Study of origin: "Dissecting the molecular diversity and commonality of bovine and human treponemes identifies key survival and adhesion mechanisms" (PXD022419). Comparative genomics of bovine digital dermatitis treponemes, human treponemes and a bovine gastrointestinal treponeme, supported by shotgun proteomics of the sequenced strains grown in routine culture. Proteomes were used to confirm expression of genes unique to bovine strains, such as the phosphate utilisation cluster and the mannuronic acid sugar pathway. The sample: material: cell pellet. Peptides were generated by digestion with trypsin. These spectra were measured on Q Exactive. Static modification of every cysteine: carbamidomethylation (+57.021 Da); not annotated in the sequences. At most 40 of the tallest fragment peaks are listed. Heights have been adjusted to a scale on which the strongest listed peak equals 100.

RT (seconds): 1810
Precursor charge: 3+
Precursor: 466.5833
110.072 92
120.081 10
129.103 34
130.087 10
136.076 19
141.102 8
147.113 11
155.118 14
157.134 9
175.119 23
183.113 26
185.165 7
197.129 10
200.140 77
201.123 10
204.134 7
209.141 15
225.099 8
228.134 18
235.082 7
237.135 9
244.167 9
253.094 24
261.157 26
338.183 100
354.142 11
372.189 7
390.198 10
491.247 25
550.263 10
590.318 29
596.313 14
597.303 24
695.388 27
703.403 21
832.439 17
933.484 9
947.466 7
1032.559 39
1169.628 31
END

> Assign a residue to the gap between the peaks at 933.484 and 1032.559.
Observed difference: 99.075. Matching residue: valine (V). Residue mass: 99.068.

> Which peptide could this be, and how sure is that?
LDHVNIRPDYR
Confidence: almost certain, 99%

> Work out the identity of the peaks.
338.183 is y2+ | 110.072 is imm(H) | 1032.559 is y8+ | 1169.628 is y9+ | 175.119 is y1+ | 136.076 is imm(Y) | 550.263 is y4+ | 201.123 is a2+ | 933.484 is y7+
Likely interfering peptide: NLIVTEGGK (2+, m/z 465.77): 147.113 is y1+ | 204.134 is y2+ | 228.134 is b2+ | 261.157 is y3+ | 390.198 is y4+ | 491.247 is y5+ | 590.318 is y6+ | 703.403 is y7+